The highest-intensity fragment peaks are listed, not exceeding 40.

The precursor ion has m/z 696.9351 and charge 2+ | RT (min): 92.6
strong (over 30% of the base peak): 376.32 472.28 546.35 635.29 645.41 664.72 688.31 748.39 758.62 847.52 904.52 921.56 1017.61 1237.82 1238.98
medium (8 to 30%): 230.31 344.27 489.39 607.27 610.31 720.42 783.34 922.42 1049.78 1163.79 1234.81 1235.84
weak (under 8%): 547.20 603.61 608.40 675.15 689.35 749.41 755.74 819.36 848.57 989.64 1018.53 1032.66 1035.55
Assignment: (+229.16)-NQYLVGIK(+229.16)
P(correct): 99%
Formula: C59[13C]8H111N13[15N]2O16; Calculated monoisotopic mass: 1391.8542 Da; Matched intensity: 73%; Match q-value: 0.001; Source protein: Ribosomal protein L15 (PAPYR_7334, A0ABQ8UDB3); Residues: 84-91; Species: Paratrimastix pyriformis; Measured neutral mass: 1391.856 Da
Ions assigned: 344.27 b1 | 376.32 y1 | 472.28 b2 | 489.39 y2 | 546.35 y3 | 547.20 y3 isotope | 607.27 a3 | 635.29 b3 | 645.41 y4 | 688.31 precursor-H2O(2+) | 720.42 a4 | 748.39 b4 | 749.41 b4 isotope | 758.62 y5 | 847.52 b5 | 848.57 b5 isotope | 904.52 b6 | 921.56 y6 | 922.42 y6 isotope | 989.64 a7 | 1017.61 b7 | 1018.53 b7 isotope | 1032.66 y7-NH3 | 1049.78 y7

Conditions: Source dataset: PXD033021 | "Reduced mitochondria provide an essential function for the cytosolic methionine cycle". The sample was taken from Paratrimastix pyriformis. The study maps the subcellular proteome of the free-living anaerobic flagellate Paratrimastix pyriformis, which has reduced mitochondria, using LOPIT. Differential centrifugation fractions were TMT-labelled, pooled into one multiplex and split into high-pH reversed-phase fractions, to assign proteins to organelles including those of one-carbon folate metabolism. Cleavage enzyme: trypsin. Instrument: Orbitrap Fusion, CID. Fragment tolerance: 0.5 m/z.